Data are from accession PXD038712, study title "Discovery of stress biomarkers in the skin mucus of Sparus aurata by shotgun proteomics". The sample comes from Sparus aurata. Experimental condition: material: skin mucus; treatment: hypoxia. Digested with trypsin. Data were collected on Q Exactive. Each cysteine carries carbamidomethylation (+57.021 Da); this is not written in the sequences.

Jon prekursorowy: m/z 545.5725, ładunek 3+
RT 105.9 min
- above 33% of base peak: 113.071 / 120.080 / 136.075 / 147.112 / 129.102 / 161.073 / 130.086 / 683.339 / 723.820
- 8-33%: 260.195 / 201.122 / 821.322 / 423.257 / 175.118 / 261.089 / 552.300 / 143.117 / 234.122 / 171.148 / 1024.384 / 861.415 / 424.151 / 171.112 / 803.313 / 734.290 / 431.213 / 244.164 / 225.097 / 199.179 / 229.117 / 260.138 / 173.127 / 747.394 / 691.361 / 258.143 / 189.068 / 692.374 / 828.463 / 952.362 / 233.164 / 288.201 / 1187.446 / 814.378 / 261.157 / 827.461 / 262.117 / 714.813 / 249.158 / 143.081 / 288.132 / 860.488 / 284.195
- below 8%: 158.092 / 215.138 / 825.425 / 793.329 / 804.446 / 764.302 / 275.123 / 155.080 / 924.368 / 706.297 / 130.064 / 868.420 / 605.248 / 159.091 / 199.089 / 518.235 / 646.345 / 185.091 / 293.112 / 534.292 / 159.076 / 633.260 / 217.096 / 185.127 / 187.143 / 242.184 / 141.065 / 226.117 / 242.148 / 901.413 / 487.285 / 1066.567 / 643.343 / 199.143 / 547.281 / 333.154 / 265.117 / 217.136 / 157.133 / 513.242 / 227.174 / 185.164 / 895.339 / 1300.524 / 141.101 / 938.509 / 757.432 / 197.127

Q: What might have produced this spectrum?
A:
- GMMREESMMEYLK [99%]

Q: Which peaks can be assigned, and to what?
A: 129.10 y1-18 | 130.09 y1-17 | 136.08 imm(Y) | 147.11 y1 | 161.07 a2 | 189.07 b2 | 242.18 y2-18 | 260.20 y2 | 423.26 y3 | 424.15 internal-MEY | 534.29 y4-18 | 552.30 y4 | 605.25 b5 | 683.34 y5 | 706.30 a6 | 714.81 y11-18^2 | 723.82 y11^2 | 734.29 b6 | 793.33 a7 | 803.31 b7-18 | 814.38 y6 | 821.32 b7 | 901.41 y7 | 924.37 a8 | 952.36 b8